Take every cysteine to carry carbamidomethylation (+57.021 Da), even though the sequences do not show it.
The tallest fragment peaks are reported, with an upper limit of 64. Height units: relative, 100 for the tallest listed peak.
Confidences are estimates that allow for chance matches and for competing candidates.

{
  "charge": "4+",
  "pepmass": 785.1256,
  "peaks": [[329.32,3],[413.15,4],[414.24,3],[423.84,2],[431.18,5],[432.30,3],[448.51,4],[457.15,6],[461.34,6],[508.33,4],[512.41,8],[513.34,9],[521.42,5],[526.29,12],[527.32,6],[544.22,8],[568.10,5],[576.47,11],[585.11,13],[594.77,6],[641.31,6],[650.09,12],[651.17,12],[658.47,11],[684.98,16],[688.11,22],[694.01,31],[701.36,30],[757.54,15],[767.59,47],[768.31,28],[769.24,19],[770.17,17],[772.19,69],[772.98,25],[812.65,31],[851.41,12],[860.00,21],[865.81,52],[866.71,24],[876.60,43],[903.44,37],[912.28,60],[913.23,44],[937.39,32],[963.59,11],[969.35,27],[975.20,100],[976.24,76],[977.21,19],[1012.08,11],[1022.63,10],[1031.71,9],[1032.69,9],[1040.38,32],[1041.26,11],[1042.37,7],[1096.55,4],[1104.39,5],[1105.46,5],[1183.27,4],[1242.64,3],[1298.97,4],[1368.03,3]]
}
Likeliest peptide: NTNTINN(deam)GTQQQAQSM(ox)TTTIKPGDDWKK
Estimated confidence: 40%
Alternatives: NTNTINNGTQ(deam)QQAQSMTTTIKP(ox)GDDWKK, probability 25%; NTNTINNGTQ(deam)QQAQSM(ox)TTTIKPGDDWKK, probability 10%; NTNTINNGTQQQ(deam)AQSM(ox)TTTIKPGDDWKK, probability 10%; something else, probability 15%
Same sequence; the site is what is uncertain.
Observed mass: 3136.473 Da
Fragment matches under the best match:
- 461.34: y(3)
- 576.47: y(4)
- 812.65: y(14)++
- 876.60: y(15)++
- 912.28: y(16)++
- 651.17: y(17)+++
- 1040.38: y(18)++
- 1104.39: y(19)++
- 1183.27: y(21)++
- 431.18: b(4)
- 544.22: b(5)
- 413.15: b(4)-H2O
- 526.29: b(5)-H2O
- 641.31: b(6)-NH3
- 658.47: b(6) or b(12)++
- 694.01: y(18)+++ or b(13)++
- 865.81: y(23)+++ or b(16)-H2O++

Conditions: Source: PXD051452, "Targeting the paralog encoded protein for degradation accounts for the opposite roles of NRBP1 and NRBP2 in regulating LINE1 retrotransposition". The sample was taken from Homo sapiens. Sample details: strain: MCF-7; material: cells; extract: immunoprecipitate, in-gel trypsin digest. The digestion used trypsin. Fragment masses are of low resolution, good to about 0.5 m/z.